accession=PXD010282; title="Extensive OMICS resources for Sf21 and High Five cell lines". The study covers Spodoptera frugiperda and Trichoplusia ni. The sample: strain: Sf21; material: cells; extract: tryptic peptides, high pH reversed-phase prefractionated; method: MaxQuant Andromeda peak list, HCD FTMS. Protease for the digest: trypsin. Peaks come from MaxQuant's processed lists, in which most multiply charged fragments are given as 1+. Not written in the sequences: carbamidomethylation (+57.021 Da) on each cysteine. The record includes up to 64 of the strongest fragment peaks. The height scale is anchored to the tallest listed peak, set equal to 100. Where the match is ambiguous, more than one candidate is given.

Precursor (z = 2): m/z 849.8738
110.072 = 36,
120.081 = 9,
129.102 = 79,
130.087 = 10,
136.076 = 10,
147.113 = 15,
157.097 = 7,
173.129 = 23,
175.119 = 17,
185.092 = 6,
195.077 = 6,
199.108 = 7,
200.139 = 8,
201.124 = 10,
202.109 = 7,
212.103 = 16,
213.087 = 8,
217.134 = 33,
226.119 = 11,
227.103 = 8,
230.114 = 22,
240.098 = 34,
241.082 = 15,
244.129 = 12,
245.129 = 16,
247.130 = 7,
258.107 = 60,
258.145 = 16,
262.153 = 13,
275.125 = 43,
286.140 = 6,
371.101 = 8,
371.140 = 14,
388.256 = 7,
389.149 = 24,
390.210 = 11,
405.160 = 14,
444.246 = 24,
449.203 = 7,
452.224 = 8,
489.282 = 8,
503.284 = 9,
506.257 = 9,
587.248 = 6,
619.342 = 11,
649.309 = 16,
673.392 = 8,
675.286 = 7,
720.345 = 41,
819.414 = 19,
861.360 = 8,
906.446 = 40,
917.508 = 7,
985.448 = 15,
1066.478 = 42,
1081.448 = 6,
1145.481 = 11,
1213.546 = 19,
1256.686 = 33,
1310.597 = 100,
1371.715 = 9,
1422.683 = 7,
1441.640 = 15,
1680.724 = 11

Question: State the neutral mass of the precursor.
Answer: 1697.733 Da = 2 × (m/z − 1.00728).

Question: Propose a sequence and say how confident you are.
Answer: QEMPFCSVACVQSR
Match confidence: confident, 99%

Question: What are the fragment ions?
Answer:
  175.119 y1 +R
  262.153 y2 +S
  390.210 y3 +Q
  489.282 y4 +V
  649.309 y5 +C
  720.345 y6 +A
  819.414 y7 +V
  906.446 y8 +S
  1066.478 y9 +C
  1213.546 y10 +F
  1310.597 y11 +P
  1441.640 y12 +M
  258.107 b2 +QE
  389.149 b3 +M
  240.098 b2-H2O
  241.082 b2-NH3
  371.140 b3-H2O
  230.114 a2
  217.134 PF-CO internal
  245.129 PF internal
  258.145 SVA internal
  405.160 PFC internal
  120.081 immonium F

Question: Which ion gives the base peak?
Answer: m/z 1310.597 is labelled y11, which refers to the last 11 residues (PFCSVACVQSR), charge 1+.

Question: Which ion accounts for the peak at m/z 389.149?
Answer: Ion: b3. m/z: 389.149. Corresponds to the first 3 residues (QEM), charge 1+.

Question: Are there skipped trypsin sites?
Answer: Missed cleavages: none.

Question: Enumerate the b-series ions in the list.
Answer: b2 and b3.